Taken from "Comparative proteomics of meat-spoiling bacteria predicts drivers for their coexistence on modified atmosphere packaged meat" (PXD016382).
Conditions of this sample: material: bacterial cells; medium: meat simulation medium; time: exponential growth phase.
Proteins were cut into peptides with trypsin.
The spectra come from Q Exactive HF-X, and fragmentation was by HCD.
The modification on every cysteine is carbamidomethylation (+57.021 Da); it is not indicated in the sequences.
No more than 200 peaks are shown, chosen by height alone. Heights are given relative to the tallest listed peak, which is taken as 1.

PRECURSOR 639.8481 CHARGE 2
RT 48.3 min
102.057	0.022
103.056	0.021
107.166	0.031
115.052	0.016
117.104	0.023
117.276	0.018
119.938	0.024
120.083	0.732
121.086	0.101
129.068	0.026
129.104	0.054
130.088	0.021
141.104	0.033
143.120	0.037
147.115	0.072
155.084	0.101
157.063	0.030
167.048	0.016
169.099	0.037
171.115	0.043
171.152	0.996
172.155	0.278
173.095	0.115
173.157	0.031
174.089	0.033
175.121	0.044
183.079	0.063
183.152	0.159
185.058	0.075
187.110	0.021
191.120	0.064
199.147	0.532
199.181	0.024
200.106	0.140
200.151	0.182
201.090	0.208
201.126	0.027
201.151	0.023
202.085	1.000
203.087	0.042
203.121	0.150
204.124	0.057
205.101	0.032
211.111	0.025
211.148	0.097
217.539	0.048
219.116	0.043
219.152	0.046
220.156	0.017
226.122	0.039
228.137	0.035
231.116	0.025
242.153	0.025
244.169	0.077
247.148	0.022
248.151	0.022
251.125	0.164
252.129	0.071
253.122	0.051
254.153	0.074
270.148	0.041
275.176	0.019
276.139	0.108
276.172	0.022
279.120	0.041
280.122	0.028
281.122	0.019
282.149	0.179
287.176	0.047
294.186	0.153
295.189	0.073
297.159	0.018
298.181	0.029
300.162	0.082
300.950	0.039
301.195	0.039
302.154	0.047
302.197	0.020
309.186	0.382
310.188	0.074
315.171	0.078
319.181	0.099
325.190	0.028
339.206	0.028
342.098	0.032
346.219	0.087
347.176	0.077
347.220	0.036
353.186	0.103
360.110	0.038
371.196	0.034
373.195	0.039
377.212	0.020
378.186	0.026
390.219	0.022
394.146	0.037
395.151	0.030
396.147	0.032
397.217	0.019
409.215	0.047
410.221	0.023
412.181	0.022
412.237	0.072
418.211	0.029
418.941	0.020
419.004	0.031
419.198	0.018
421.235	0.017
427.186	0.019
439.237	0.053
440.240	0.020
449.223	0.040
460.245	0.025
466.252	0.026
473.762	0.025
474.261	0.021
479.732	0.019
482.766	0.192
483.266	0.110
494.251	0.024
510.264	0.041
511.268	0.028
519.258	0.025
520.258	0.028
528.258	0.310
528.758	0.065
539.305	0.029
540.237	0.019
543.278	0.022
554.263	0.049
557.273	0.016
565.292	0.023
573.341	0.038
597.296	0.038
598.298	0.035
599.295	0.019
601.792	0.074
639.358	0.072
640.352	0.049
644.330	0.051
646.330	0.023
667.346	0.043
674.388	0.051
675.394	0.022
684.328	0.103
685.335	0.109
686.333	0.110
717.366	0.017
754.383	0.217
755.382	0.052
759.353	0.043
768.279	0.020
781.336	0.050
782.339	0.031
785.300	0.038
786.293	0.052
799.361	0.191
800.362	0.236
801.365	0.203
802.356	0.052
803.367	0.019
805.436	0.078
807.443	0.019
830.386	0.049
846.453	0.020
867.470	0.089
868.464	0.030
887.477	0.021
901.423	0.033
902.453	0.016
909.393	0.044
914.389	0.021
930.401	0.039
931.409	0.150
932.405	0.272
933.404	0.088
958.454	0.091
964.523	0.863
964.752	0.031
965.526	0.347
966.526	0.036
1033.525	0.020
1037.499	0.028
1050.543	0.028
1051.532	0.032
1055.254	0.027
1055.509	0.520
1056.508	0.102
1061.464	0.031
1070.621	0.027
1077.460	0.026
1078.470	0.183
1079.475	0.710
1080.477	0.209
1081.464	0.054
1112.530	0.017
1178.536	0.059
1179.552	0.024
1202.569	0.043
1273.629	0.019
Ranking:
* SNIPLSIDTYR - firm, 99%
Monoisotopic mass: 1277.6616 Da
Mass error: +15.7 ppm
Backbone bonds with an ion: 8 of 10
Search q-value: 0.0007
Organism: Brochothrix thermosphacta
Peak annotations: 202.085 is b2 | 964.523 is y8 | 965.526 is y8 isotope | 754.383 is y6 | 482.766 is y8^2 | 483.266 is y8^2 isotope | 867.470 is y7 | 315.171 is b3 | 185.058 is b2-NH3 | 439.237 is y3 | 755.382 is y6 isotope | 554.263 is y4 | 287.176 is a3 | 175.121 is y1 | 667.346 is y5 | 203.087 is b2 isotope | 966.526 is y8 2nd isotope | 174.089 is a2 | 539.305 is y9^2 | 298.181 is int(PLS) | 325.190 is int(NIP) | 473.762 is y8-H2O^2 | 474.261 is y8-H2O^2 isotope | 440.240 is y3 isotope | 297.159 is b3-H2O
Probably co-isolated: EAVAFGAAFPGAADTMHQK/3 at m/z 640.32, with 147.115 is y1 | 201.090 is b2 | 275.176 is y2 | 300.162 is b3 | 371.196 is b4 | 412.237 is y3 | 543.278 is y4 | 644.330 is y5 | 646.330 is b7 | 717.366 is b8 | 759.353 is y6 | 958.454 is y9 | 1055.509 is y10